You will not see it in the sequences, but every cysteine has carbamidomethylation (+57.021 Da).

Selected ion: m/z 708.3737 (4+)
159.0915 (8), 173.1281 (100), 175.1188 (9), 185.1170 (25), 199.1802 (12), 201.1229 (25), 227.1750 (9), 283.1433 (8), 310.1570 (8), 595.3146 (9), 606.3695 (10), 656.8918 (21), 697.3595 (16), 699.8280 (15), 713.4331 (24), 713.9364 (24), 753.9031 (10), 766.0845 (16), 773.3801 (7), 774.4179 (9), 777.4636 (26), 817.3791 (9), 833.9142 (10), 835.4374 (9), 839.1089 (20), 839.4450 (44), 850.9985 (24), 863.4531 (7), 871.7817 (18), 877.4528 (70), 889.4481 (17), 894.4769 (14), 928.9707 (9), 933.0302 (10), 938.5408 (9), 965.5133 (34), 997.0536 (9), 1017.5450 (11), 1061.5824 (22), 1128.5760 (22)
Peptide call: TVDGYLLRVFCIGFTAKDQQSQRK
Chance of being right: 90%
Formula: C125H200N36O37S | Theoretical neutral mass: 2829.4596 Da | Precursor error: +2.2 ppm | Explained intensity: 48% | Bonds covered: 9 of 23 | From protein: Small ribosomal subunit protein eS1 (RpS3A, P55830) | Precursor neutral mass: 2829.466 Da | Residues whose order the peaks leave open: T1-V2, G4-F10, G13-F14, T15-A16, Q19-K24
Fragment matches:
173.1281 → a2
877.4528 → y22+++
839.4450 → y21+++ M+1
201.1229 → b2
839.1089 → y21+++
889.4481 → y7
697.3595 → y12++
199.1802 → int. LL-CO
1017.5450 → y8
753.9031 → y13++
833.9142 → y14++
227.1750 → int. LL
774.4179 → y6
595.3146 → y10++

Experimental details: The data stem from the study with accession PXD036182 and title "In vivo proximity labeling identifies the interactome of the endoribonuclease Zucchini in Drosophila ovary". The specimen is from Drosophila melanogaster. Recorded for this sample: material: ovary; extract: streptavidin-enriched biotinylated peptides. The protein sample was treated with trypsin for digestion. Fragment spectra were generated by HCD and measured on Orbitrap Eclipse.